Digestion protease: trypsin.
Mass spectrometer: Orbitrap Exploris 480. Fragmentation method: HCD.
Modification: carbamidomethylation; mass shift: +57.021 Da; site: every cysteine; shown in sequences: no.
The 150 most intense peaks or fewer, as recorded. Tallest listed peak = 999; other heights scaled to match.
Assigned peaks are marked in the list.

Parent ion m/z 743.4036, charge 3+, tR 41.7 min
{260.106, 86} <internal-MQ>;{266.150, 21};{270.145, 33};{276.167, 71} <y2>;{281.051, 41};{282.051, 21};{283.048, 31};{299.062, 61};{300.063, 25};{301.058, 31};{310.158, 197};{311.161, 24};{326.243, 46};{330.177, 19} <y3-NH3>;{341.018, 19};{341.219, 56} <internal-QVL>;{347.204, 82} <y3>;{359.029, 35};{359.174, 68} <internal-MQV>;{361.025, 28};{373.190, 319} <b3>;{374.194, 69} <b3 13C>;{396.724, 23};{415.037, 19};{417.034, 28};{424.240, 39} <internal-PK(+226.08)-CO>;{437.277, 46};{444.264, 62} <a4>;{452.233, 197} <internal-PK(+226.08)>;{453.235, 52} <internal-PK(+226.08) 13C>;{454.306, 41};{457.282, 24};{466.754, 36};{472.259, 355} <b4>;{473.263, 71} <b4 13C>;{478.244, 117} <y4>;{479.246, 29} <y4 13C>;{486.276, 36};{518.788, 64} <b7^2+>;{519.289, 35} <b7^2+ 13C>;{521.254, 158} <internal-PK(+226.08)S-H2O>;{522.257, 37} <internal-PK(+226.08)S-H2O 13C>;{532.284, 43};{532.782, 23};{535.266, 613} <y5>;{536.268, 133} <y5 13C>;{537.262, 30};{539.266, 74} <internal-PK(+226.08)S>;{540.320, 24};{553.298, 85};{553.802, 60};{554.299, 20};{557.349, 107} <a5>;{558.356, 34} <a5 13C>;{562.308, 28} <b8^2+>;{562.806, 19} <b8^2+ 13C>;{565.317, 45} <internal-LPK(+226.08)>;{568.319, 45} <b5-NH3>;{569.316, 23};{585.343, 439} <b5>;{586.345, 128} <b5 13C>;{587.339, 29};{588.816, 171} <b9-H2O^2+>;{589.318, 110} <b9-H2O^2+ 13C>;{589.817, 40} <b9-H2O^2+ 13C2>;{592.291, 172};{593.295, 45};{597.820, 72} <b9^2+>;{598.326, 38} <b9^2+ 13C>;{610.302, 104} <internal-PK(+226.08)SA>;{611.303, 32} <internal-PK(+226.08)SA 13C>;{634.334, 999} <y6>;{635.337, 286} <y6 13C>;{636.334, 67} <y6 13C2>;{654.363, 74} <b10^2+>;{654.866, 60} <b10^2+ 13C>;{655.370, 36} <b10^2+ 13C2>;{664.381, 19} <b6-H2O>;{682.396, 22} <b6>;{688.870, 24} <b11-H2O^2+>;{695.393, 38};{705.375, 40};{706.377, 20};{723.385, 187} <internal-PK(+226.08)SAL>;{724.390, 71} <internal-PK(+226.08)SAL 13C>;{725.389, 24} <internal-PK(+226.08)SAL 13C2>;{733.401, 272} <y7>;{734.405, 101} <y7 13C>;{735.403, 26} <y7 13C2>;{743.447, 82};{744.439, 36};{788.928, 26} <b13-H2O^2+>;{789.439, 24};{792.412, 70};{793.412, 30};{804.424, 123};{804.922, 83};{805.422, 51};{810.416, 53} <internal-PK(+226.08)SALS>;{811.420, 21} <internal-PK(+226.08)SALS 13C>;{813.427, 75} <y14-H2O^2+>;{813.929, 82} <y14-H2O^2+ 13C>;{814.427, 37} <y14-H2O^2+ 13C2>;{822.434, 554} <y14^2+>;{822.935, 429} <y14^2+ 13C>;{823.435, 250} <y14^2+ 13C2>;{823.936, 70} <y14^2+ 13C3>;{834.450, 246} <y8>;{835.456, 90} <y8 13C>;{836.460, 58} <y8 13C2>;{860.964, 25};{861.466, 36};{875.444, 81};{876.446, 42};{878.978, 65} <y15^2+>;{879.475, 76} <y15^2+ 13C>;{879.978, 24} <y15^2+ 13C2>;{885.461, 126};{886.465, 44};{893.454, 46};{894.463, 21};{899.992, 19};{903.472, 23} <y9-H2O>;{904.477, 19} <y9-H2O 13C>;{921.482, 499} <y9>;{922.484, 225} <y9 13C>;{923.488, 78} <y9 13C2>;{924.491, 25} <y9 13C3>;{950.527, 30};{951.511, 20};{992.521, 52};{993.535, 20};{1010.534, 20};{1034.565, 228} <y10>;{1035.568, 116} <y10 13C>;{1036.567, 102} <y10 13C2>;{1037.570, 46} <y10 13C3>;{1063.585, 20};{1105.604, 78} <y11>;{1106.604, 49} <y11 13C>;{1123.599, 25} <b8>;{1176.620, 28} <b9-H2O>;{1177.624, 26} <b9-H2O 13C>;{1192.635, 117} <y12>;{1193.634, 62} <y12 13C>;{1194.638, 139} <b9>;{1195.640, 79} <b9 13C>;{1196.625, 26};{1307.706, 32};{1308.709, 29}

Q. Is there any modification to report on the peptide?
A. Yes, as follows: biotinylation on K7.

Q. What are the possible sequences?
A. LMQVLPK(+226.08)SALSTVVGMATR
Match confidence: fairly high

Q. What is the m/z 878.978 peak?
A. That's y15^2+ at m/z 878.978, in other words the last 15 residues (LPKSALSTVVGMATR), charge 2+.